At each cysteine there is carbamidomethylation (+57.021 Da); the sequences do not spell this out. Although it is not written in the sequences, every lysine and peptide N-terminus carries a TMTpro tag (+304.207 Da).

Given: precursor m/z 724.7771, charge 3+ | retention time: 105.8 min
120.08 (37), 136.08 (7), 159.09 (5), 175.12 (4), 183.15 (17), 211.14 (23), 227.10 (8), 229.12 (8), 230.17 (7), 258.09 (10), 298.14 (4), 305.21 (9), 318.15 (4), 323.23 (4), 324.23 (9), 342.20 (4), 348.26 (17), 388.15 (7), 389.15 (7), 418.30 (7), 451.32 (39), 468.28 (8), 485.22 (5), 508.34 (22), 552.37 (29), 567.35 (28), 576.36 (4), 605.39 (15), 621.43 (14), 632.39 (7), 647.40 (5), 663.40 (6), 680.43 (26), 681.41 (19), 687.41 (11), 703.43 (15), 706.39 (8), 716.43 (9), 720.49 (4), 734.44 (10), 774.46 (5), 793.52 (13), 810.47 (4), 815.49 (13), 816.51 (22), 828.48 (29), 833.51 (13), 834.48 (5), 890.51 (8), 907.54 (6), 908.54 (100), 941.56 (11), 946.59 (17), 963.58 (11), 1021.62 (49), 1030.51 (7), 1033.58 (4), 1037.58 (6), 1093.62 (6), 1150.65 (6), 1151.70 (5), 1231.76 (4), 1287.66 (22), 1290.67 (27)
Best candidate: YVILDIPLLFETK - high, 99%
Mods: only the fixed ones
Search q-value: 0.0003
Annotation:
120.08 → F immonium
136.08 → Y immonium
183.15 → internal-IP-CO
211.14 → internal-IP
229.12 → internal-LD
305.21 → tag ion
324.23 → internal-IPL
342.20 → internal-ILD
451.32 → y1
468.28 → b1
552.37 → y2
567.35 → b2
663.40 → y3-H2O
680.43 → b3
681.41 → y3
793.52 → b4
810.47 → y4-H2O
828.48 → y4
908.54 → b5
941.56 → y5
1021.62 → b6
1151.70 → y7
1231.76 → b8

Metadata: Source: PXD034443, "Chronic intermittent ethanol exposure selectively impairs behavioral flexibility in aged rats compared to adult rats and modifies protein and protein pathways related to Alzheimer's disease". Taxonomy: Rattus norvegicus. Sample details: material: hippocampus; time: aged (70 weeks old at start); tmt mix: ethanol gavage and water gavage rats; fraction: 18. Enzyme used for proteolysis: trypsin. Measured on Q Exactive HF.